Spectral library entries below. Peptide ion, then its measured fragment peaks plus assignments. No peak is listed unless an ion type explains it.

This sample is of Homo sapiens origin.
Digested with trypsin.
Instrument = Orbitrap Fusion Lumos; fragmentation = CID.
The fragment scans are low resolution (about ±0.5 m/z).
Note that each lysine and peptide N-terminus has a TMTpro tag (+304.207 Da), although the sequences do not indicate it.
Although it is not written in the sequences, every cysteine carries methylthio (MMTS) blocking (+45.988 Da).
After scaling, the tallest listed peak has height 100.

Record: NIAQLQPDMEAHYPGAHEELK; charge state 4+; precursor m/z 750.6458
302.23|9 "b3 2+"
419.29|5 "b1"
422.93|9 "b5 2+"
451.29|8 "y1"
452.23|2 "y1 iso1"
532.36|12 "b2"
533.34|4 "b2 iso1"
564.44|7 "y2"
565.46|3 "y2 iso1"
603.38|13 "b3"
604.30|3 "b3 iso1"
676.91|39 "y15 3+"
693.47|6 "y3"
731.45|28 "b4"
732.42|9 "b4 iso1"
822.43|5 "y4"
827.05|5 "b12 2+"
843.04|2 "y12 2+"
844.45|13 "b5"
845.43|5 "b5 iso1"
908.61|8 "y13 2+ or b13 2+"
966.12|5 "y14 2+"
972.52|24 "b6"
973.48|7 "b6 iso1"
1014.72|100 "y15 2+"
1021.08|3 "b16 2+"
Reliability: secure

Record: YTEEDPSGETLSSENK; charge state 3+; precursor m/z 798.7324
451.24|39 "y1"
565.34|100 "y2"
656.83|21 "b9 2+"
694.45|31 "y3"
695.45|13 "y3 iso1"
698.41|48 "b3 or b10-H2O 2+"
707.34|53 "b10 2+"
717.92|18 "y11-H2O 2+"
726.87|17 "y11 2+"
754.79|92 "b11-H2O 2+"
764.19|47 "b11 2+"
781.42|46 "y4"
782.49|20 "y4 iso1"
807.50|51 "b12 2+"
827.48|14 "b4"
842.07|20 "b13-H2O 2+"
868.43|62 "y5"
869.44|19 "y5 iso1"
906.60|32 "b14-H2O 2+"
942.40|51 "b5"
943.40|16 "b5 iso1"
1126.58|12 "b7"
1312.62|15 "b9"
1313.58|12 "b9 iso1"
1526.71|11 "b11"
Reliability: secure

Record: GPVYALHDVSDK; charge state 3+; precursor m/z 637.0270
434.34|13 "y1-NH3 or y5 2+"
451.32|42 "y1"
452.32|7 "y1 iso1"
502.84|33 "y6 2+"
521.81|23 "b7 2+"
549.29|53 "y2-NH3"
550.33|11 "y2-NH3 iso1"
558.38|9 "b3"
566.33|19 "y2"
579.38|100 "b8 2+"
628.99|54 "b9 2+"
631.07|16 "precursor-H2O 3+"
653.38|56 "y3"
654.36|8 "y3 iso1"
672.49|15 "b10 2+"
721.42|10 "b4"
730.12|31 "b11 2+"
752.43|29 "y4"
753.39|9 "y4 iso1"
792.49|21 "b5"
793.44|6 "b5 iso1"
867.45|40 "y5"
868.50|13 "y5 iso1"
905.55|42 "b6"
906.55|13 "b6 iso1"
1004.50|11 "y6"
Reliability: secure

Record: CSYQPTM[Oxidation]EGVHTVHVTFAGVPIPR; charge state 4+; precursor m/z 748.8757
482.31|94 "y4"
483.25|24 "y4 iso1"
541.23|21 "b2"
581.39|12 "y5"
638.42|90 "y6"
639.34|31 "y6 iso1"
646.56|48 "b14 3+ or y12 2+"
679.40|42 "b15 3+"
692.41|12 "y7-NH3"
704.37|24 "b3"
709.40|42 "y7"
710.26|16 "y7 iso1"
713.04|48 "b16 3+"
721.32|80 "y20 3+"
786.01|84 "b18 3+"
804.96|88 "b19 3+"
832.39|100 "b4"
833.38|27 "b4 iso1"
837.93|38 "b20 3+"
844.02|15 "y16 2+"
856.49|41 "y8"
857.52|23 "y8 iso1"
900.58|14 "b13 2+"
908.58|22 "y17 2+"
957.51|39 "y9"
958.50|26 "y9 iso1"
969.09|19 "b14 2+"
982.06|20 "y18 2+"
1018.61|13 "b15 2+"
1032.78|10 "y19 2+"
1081.32|92 "y20 2+"
Reliability: secure